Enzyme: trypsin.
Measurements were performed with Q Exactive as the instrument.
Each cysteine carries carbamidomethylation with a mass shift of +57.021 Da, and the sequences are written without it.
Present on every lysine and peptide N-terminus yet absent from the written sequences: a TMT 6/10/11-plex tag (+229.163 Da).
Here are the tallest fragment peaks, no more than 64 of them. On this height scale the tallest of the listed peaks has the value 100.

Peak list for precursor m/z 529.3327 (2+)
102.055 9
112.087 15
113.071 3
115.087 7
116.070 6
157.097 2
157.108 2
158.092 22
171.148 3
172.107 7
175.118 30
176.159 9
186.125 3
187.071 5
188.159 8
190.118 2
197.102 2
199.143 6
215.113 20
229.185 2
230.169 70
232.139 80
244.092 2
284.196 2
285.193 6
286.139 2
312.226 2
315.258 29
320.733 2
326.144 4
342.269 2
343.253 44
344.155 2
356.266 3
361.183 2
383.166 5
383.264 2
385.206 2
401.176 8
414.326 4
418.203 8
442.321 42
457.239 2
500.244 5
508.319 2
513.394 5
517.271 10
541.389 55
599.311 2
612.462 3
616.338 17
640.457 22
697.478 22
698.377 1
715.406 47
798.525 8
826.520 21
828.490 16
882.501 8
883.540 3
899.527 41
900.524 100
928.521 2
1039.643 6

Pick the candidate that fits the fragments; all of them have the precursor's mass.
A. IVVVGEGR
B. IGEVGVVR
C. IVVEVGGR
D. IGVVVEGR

The answer is A. Series b and y, matched ions: 14 for A, 4 for B, 10 for C and 8 for D.

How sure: 99%
Annotation:
- 175.118: y1 +R
- 232.139: y2 +G
- 361.183: y3 +E
- 418.203: y4 +G
- 517.271: y5 +V
- 616.338: y6 +V
- 715.406: y7 +V
- 343.253: b1 +I
- 442.321: b2 +V
- 541.389: b3 +V
- 640.457: b4 +V
- 697.478: b5 +G
- 826.520: b6 +E
- 883.540: b7 +G
- 157.108: y1-H2O
- 158.092: y1-NH3
- 215.113: y2-NH3
- 344.155: y3-NH3
- 401.176: y4-NH3
- 500.244: y5-NH3
- 599.311: y6-NH3
- 698.377: y7-NH3
- 315.258: a1
- 414.326: a2
- 513.394: a3
- 612.462: a4
- 798.525: a6
- 157.097: internal-VG
- 171.148: internal-VV-CO
- 187.071: internal-GE
- 199.143: internal-VV
- 244.092: internal-GEG
- 286.139: internal-VGE
- 385.206: internal-VVGE
- 102.055: Imm-E
- 112.087: Imm-R-NH3
- 230.169: whole tag